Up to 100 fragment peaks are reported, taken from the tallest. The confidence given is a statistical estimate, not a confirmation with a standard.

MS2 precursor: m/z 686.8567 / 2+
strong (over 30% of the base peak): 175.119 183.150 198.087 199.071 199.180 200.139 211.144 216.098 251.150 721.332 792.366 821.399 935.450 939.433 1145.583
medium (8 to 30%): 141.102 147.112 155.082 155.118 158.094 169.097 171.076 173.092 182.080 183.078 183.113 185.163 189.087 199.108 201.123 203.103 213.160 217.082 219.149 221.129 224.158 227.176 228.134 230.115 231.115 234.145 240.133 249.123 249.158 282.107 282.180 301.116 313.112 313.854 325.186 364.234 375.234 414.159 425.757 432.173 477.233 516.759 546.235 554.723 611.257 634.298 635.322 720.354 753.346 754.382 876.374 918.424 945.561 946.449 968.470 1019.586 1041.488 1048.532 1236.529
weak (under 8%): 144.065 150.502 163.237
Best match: NLPLNTSEESLR - 99%
Chemical formula: C57H97N17O22
Explained intensity: 30%
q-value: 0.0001
Taxon: Madurella mycetomatis
Neutral mass: 1371.699 Da
Order not fixed by the main ion series: N1-L2, S7-E9, S10-L11
Peak identities: [(158.094, "y1-NH3"), (175.119, "y1"), (200.139, "a2"), (228.134, "b2"), (325.186, "b3"), (375.234, "y3"), (720.354, "y6"), (821.399, "y7"), (918.424, "y8-NH3"), (935.450, "y8"), (1048.532, "y9"), (1145.583, "y10")]
Probable co-eluting peptide: DTNTFASAC[Carbamidomethyl]LDR [z=2] - b2 217.082, b4 432.173, y5 634.298, y6 721.332, y7 792.366, y8 939.433

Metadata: This sample is of Madurella mycetomatis origin. The sample: strain: MM55; material: mycelia; treatment: iron limitation; time: 7 days; medium: iron-deplete yeast nitrogen base with glucose and glutamine, pH 6.5; extract: SDS lysate, FASP tryptic digest. The proteins had been digested by trypsin. These are HCD spectra acquired on Q Exactive.